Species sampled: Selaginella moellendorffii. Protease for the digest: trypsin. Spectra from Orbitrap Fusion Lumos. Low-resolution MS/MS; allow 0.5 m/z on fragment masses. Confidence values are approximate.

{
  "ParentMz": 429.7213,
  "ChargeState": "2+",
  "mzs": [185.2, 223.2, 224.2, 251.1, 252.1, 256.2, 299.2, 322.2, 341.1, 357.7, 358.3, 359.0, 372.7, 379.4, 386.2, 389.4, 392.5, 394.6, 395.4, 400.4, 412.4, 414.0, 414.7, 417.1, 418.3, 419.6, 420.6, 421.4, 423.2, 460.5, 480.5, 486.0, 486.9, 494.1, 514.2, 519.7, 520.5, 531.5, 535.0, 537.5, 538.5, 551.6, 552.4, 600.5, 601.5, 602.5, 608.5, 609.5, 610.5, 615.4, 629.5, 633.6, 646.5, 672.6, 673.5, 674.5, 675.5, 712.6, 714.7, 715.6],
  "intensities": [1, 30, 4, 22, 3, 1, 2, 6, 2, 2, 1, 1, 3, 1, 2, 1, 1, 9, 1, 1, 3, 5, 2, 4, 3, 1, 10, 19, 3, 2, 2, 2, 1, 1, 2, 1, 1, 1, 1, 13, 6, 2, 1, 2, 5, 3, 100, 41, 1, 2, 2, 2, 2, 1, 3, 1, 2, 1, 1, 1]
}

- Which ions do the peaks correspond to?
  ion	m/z
y3	423.2
y5	537.5
y6	608.5
b2	251.1
b3	322.2
a2	223.2
precursor-H2O 2+	420.6
y5 isotope	538.5
y6 isotope	609.5

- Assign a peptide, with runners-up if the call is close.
  #1 SYAGGIYK, 99%